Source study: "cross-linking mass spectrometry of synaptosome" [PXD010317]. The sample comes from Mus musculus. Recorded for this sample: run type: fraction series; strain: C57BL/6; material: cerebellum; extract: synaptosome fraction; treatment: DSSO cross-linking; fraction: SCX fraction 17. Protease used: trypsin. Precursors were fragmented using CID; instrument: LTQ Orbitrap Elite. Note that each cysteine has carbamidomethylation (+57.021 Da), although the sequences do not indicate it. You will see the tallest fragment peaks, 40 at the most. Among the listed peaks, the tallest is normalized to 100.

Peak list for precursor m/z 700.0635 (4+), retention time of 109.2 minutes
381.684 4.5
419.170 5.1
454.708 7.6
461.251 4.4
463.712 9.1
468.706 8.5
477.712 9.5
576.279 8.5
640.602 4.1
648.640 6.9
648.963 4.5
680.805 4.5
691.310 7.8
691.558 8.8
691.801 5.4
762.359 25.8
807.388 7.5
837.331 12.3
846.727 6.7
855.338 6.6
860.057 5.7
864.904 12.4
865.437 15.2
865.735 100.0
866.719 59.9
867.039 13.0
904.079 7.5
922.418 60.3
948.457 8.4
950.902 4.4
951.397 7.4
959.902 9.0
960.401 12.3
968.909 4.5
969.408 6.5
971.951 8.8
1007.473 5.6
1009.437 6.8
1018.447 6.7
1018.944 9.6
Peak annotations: 461.251 is y3; 576.279 is y4; 762.359 is y5; 381.684 is y5 2+; 948.457 is y7; 807.388 is y13 2+; 864.904 is y14 2+; 922.418 is y15 2+; 971.951 is y16 2+; 1007.473 is y17 2+; 846.727 is y22 3+; 865.735 is y23 3+; 904.079 is y24 3+; 855.338 is b9; 477.712 is b10 2+; 968.909 is b19 2+; 1018.447 is b20 2+; 837.331 is b9-H2O; 419.170 is b9-H2O 2+; 468.706 is b10-H2O 2+; 959.902 is b19-H2O 2+; 960.401 is b19-NH3 2+; 1009.437 is b20-H2O 2+; 969.408 is b19 2+ iso1; 1018.944 is b20 2+ iso1
Putative IDs:
* SN[Deamidated]GGGHLCAVDDSNDHVLSVWDWQK, 90%
Modified residues: deamidation on N2
Backbone bonds with an ion: 13 of 24
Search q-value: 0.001
Protein: Echinoderm microtubule-associated protein-like 1 (Eml1, Q05BC3)
Residues the ladder does not order: G4-C8, S13-L18, W23-K25